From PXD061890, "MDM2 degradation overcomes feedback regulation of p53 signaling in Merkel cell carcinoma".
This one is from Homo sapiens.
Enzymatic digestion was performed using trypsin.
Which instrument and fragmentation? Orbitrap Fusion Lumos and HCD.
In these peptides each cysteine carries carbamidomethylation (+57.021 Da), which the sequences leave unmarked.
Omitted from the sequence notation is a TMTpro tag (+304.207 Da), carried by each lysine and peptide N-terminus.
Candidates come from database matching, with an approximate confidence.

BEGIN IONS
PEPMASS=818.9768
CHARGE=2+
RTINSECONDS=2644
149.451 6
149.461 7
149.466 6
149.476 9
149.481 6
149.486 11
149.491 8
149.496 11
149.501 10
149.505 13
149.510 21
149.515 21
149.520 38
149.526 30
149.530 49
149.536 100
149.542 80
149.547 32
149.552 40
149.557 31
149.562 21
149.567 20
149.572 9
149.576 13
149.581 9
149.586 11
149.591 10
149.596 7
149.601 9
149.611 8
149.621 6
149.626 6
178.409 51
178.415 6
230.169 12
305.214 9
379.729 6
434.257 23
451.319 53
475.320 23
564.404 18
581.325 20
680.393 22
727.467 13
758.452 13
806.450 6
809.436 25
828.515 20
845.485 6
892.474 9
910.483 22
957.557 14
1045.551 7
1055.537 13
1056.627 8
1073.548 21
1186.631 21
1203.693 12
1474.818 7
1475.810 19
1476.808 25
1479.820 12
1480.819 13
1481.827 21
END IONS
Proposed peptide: EFVETYIK (almost certain)
Formula: C65[13C]14H123N11[15N]4O21
Theoretical neutral mass: 1635.9369 Da
Mass error: +1.3 ppm
Intensity explained: 27%
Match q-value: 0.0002
Species: Homo sapiens
Order not fixed by the main ion series: none
Fragment assignments:
mz,ion
451.319,y1
564.404,y2
727.467,y3
828.515,y4
957.557,y5
1056.627,y6
1203.693,y7
434.257,b1
581.325,b2
680.393,b3
809.436,b4
910.483,b5
1073.548,b6
1186.631,b7
892.474,b5-H2O
1055.537,b6-H2O
1045.551,a6
305.214,cleaved tag